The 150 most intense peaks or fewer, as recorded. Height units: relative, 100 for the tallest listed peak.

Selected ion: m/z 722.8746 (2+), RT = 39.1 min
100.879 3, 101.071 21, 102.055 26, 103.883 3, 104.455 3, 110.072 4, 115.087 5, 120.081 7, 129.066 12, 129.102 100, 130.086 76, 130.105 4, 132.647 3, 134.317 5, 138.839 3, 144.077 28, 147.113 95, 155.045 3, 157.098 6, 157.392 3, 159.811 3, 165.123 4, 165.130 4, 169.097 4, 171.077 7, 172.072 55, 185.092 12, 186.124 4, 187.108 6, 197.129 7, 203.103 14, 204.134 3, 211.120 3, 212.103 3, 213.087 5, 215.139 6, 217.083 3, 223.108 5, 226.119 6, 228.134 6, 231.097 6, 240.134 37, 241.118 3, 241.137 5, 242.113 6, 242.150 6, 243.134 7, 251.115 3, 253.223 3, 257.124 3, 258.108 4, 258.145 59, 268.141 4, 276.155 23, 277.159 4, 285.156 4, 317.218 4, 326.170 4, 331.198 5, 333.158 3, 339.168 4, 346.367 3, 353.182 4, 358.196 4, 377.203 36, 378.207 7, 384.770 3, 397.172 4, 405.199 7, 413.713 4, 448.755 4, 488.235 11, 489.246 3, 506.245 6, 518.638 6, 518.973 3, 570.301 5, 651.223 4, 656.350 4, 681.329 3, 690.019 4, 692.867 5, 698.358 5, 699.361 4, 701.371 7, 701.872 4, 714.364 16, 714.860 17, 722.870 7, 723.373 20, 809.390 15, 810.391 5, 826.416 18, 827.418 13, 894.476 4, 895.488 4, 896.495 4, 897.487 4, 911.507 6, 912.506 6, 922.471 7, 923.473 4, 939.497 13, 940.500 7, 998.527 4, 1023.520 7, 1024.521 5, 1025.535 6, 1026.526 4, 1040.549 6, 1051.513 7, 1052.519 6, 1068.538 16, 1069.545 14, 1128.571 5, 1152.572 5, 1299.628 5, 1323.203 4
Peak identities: 101.071 imm Q, 102.055 imm E, 129.102 y1-H2O, 130.086 y1-NH3, 130.105 y1-H2O iso1, 144.077 a1, 147.113 y1, 172.072 b1, 203.103 internal-ET-CO, 213.087 internal-ET-H2O, 215.139 internal-LE-CO, 231.097 internal-ET, 242.150 internal-QL, 243.134 internal-LE, 257.124 internal-QQ, 258.145 y2-H2O, 276.155 y2, 277.159 y2 iso1, 285.156 b2, 377.203 y3, 378.207 y3 iso1, 397.172 b3-NH3, 405.199 b6-NH3^2+, 413.713 b6^2+, 488.235 y4-H2O, 506.245 y4, 570.301 b4, 681.329 b5-NH3, 698.358 b5, 699.361 b5 iso1, 714.364 p-NH3^2+, 714.860 p-NH3^2+ iso1, 722.870 p^2+, 809.390 b6-NH3, 810.391 b6-NH3 iso1, 826.416 b6, 827.418 b6 iso1, 911.507 a7, 912.506 a7 iso1, 922.471 b7-NH3, 923.473 b7-NH3 iso1, 939.497 b7, 940.500 b7 iso1, 1040.549 a8, 1051.513 b8-NH3, 1052.519 b8-NH3 iso1, 1068.538 b8, 1069.545 b8 iso1, 1152.572 b9-NH3
Best candidate: [+43.0058]-QLERQQLETEK
Confidence: favoured
Observed mass: 1443.735 Da

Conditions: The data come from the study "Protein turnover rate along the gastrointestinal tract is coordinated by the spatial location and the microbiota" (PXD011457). The specimen is from Mus musculus. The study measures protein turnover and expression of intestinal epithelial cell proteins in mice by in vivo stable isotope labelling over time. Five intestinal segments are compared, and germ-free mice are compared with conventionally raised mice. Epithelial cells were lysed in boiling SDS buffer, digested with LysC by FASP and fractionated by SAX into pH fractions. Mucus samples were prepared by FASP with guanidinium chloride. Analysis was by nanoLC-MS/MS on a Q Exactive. The technique used to fragment the peptides was HCD.